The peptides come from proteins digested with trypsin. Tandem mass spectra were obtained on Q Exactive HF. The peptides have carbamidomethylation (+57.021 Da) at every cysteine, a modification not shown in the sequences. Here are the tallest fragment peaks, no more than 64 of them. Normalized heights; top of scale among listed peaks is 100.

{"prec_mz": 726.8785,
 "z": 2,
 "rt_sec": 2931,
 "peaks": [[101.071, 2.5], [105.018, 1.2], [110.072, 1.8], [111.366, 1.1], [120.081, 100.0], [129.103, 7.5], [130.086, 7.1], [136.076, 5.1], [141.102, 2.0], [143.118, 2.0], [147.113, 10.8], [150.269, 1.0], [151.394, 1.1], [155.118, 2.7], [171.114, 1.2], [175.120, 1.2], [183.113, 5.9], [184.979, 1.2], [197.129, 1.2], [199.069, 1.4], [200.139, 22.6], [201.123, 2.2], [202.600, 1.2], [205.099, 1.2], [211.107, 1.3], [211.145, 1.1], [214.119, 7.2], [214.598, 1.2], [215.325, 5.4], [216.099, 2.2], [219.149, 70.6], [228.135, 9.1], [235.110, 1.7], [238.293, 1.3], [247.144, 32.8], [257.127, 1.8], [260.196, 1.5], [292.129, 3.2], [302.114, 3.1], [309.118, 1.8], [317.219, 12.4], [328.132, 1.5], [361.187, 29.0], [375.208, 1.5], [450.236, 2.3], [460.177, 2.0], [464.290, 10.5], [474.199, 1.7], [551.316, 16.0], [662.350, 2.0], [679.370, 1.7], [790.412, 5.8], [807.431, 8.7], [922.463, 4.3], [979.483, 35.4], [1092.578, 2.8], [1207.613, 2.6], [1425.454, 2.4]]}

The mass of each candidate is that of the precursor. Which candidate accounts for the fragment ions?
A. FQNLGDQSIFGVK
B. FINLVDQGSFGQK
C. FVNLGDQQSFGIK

Answer: C

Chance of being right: 99%
Ion assignments:
101.071 → immonium Q
120.081 → immonium F
129.103 → y1-H2O
130.086 → y1-NH3
143.118 → int(LG-CO)
147.113 → y1
171.114 → int(LG)
200.139 → int(NL-CO)
205.099 → int(FG)
214.119 → int(VN)
216.099 → int(QS)
219.149 → a2
228.135 → int(NL)
235.110 → int(SF)
247.144 → b2
260.196 → y2
292.129 → int(SFG)
317.219 → y3
361.187 → b3
464.290 → y4
551.316 → y5
662.350 → y6-NH3
679.370 → y6
790.412 → y7-NH3
807.431 → y7
922.463 → y8
979.483 → y9
1092.578 → y10